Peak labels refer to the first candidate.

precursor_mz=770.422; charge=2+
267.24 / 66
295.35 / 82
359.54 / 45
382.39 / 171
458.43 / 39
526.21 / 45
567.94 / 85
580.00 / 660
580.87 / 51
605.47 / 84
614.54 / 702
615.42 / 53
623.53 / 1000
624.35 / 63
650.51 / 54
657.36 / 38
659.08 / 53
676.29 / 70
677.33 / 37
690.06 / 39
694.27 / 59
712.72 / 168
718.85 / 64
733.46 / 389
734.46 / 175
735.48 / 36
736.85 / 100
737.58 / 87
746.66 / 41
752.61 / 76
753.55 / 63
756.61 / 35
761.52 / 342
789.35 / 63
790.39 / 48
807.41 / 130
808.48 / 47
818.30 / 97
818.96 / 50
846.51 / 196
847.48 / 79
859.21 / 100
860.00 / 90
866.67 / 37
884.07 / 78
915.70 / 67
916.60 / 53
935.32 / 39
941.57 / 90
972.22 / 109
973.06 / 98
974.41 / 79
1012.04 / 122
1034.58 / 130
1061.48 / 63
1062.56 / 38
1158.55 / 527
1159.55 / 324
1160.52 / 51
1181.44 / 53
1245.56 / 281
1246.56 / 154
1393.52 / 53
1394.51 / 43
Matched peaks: 267.24 [a2+], 295.35 [b2+], 382.39 [b3+], 458.43 [y4+], 580.00 [y11++], 605.47 [y5+], 614.54 [y12-H2O++], 623.53 [y12++], 694.27 [b6+], 733.46 [y7+], 734.46 [y7+ iso1], 761.52 [parent-H2O++], 789.35 [b7-H2O+], 807.41 [b7+], 808.48 [b7+ iso1], 846.51 [y8+], 935.32 [b9+], 1061.48 [y10+], 1062.56 [y10+ iso1], 1158.55 [y11+], 1159.55 [y11+ iso1], 1181.44 [b11+], 1245.56 [y12+], 1246.56 [y12+ iso1], 1393.52 [b13+], 1394.51 [b13+ iso1]
Proposed peptides:
1. MYSPSQIGAFVLVK	0.90
Modifications: none
Theoretical neutral mass: 1538.8167 Da
Backbone bonds with an ion: 9 of 13
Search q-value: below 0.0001
Neutral mass: 1538.829 Da

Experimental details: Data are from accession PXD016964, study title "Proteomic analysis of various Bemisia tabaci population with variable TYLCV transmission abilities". Source species: Bemisia tabaci. Whole-body proteomes of nine laboratory-reared whitefly populations from two cryptic species (MEAM1 and MED) differing in their ability to transmit Tomato yellow leaf curl virus were compared. The aim was to find insect and bacterial symbiont proteins associated with efficient virus transmission, with three biological and three technical replicates per population. Peptides were produced with trypsin as the protease. Mass spectrometer: LTQ Orbitrap Velos. Low-resolution MS/MS; allow 0.5 m/z on fragment masses.